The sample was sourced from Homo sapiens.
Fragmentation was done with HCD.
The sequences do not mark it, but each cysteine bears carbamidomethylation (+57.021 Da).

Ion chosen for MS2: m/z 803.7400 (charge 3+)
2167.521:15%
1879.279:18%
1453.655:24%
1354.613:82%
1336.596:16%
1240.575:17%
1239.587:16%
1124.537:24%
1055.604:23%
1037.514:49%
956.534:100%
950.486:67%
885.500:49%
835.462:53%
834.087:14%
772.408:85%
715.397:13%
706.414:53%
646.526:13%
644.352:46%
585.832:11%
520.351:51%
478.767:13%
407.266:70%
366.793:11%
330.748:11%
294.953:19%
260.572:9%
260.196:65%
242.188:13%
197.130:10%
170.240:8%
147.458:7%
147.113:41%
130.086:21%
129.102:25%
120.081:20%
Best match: GVHGPPVQLAVDDSSDEGELFLK - 90%
Modifications: none; Formula: C106H165N27O37; Calculated monoisotopic mass: 2408.1860 Da; Error: +5.1 ppm; Share of listed intensity explained: 86%; Neutral mass: 2408.198 Da; Order taken from the database: G1-V7, G18-E19
Explained peaks:
m/z 147.113: y1
m/z 260.196: y2
m/z 407.266: y3
m/z 520.351: y4
m/z 706.414: y6
m/z 835.462: y7
m/z 950.486: y8
m/z 1037.514: y9
m/z 1124.537: y10
m/z 1239.587: y11
m/z 1354.613: y12
m/z 1453.655: y13
m/z 644.352: b7
m/z 772.408: b8
m/z 885.500: b9
m/z 956.534: b10
m/z 478.767: b10++
m/z 1055.604: b11
m/z 130.086: y1-NH3
m/z 242.188: y2-H2O
m/z 1336.596: y12-H2O
m/z 129.102: a2
m/z 197.130: internal PV
m/z 120.081: F immonium